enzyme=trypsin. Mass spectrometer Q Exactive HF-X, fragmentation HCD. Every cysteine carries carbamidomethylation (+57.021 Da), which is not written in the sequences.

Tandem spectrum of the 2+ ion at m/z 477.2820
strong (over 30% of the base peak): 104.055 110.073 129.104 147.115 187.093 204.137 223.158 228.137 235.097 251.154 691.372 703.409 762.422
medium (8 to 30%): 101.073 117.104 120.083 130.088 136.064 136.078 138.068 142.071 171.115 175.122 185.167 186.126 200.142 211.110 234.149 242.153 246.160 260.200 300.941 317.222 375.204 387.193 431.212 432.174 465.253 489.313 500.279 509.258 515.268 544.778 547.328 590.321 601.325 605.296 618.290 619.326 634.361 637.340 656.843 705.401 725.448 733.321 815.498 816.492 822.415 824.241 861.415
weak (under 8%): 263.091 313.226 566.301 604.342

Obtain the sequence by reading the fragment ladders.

The precursor sits at m/z 477.2820 with charge 2+, so the neutral mass is 952.549 Da.

y series read C-terminus first; origin at water plus a proton (19.018):
y1 147.115: +128.097 = K
y2 204.137: +57.022 = G
y3 317.222: +113.085 = L/I
y5 489.313: +172.091 = perhaps A + T (order unknown)
y6 604.342: +115.029 = D
y7 703.409: +99.067 = V
y8 816.492: +113.083 = L/I
What is left from the last y ion to MH+: 137.06 = H

b-ion ladder, read starting at the N-terminus, from a single proton (1.007):
b2 251.154: +250.147 = perhaps H + L/I (order unknown)
b4 465.253: +214.099 = perhaps D + V (order unknown)
b5 566.301: +101.048 = T
b6 637.340: +71.039 = A
The last b ion falls 298.21 short of MH+ minus water, which corresponds to unidentified residues

Result: HIVDTAIGK, 952.534 Da (calculated). The ladders do not distinguish L from I.

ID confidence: confident
Assigned peaks:
imm H	110.07
y1-H2O+	129.10
y1-NH3+	130.09
y1+	147.12
y2-H2O+	186.13
y2+	204.14
a2+	223.16
internal-AIG	242.15
b2+	251.15
y3+	317.22
internal-VDTA	387.19
b4+	465.25
y5+	489.31
b5+	566.30
y6+	604.34
b6-H2O+	619.33
b6+	637.34
y7+	703.41
y8+	816.49
Looks chimeric with: VQLAGVKDQDEAR [z=3] - y1+ 175.12, b2+ 228.14, y2+ 246.16, y3+ 375.20, y5+ 618.29, y6+ 733.32, y7+ 861.42